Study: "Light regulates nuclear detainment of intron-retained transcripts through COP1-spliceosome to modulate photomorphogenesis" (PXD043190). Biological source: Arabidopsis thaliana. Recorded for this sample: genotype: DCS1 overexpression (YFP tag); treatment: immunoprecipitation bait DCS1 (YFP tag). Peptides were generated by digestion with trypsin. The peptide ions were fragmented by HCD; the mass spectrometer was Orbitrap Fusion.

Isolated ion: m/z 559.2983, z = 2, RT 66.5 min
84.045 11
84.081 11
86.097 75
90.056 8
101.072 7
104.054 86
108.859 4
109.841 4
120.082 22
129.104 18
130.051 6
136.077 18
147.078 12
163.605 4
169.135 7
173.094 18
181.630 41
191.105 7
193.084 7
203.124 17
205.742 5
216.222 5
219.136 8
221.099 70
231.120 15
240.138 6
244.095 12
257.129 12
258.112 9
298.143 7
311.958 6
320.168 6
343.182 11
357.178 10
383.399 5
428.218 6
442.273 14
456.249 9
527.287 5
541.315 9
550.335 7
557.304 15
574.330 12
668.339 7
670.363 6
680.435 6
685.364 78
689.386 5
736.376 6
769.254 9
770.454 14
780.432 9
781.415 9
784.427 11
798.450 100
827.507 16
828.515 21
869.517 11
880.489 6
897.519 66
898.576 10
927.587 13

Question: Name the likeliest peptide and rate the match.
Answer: KEAIDQIVMA [99%]

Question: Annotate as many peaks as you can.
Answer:
y1: 90.06
y2: 221.10
y3: 320.17
b4: 442.27
b5: 557.30
b6: 685.36
b6^2: 343.18
b7: 798.45
b8: 897.52
b2-H2O: 240.14
b6-NH3: 668.34
b7-H2O: 780.43
b7-NH3: 781.42
b8-NH3: 880.49
a7: 770.45
a8: 869.52
VM-CO internal: 203.12
VM internal: 231.12
DQ internal: 244.10
AIDQ internal: 428.22
DQIV internal: 456.25
immonium E-H2O: 84.05
immonium K-NH3: 84.08
immonium L/I: 86.10
immonium Q: 101.07
immonium M: 104.05